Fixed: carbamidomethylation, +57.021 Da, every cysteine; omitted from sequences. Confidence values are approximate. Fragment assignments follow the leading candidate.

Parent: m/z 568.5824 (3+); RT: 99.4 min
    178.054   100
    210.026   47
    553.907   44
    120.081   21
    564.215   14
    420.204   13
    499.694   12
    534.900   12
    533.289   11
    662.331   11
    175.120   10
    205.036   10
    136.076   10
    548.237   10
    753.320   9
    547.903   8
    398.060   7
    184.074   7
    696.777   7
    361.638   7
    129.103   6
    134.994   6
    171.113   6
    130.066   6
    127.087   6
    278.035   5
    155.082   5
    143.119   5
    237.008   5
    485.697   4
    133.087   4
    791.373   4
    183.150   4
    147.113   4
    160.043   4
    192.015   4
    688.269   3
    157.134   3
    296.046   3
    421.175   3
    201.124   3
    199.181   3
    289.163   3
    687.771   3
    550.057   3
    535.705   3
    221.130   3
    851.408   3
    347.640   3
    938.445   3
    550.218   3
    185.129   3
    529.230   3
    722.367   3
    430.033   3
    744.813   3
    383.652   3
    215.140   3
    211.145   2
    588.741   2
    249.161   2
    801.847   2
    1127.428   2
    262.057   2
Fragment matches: 175.120 -> y1 +R | 289.163 -> y2 +N | 420.204 -> y3 +M | 533.289 -> y4 +I | 662.331 -> y5 +E | 791.373 -> y6 +E | 938.445 -> y7 +F | 588.741 -> y9(2+) +AE(ca) | 696.777 -> y11(2+) +SE | 753.320 -> y12(2+) +L | 801.847 -> y13(2+) +P | 534.900 -> y13(3+) | 687.771 -> y11-18(2+) | 688.269 -> y11-17(2+) | 744.813 -> y12-17(2+) | 171.113 -> a2 | 120.081 -> imm. F
Proposed peptides:
  TPLSEAEFEEIMNR with a calcium ion in place of two protons (+37.947 Da); the site is not settled (90%)
Measured neutral mass: 1702.725 Da

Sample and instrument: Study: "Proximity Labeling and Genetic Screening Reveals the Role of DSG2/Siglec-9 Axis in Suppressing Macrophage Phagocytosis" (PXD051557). Organism: Homo sapiens. Sample conditions: strain: A375 melanoma cell line; material: cells; extract: streptavidin enrichment of biotinylated proteins. Digestion enzyme: trypsin. Fragmentation by HCD; spectra measured on Q Exactive.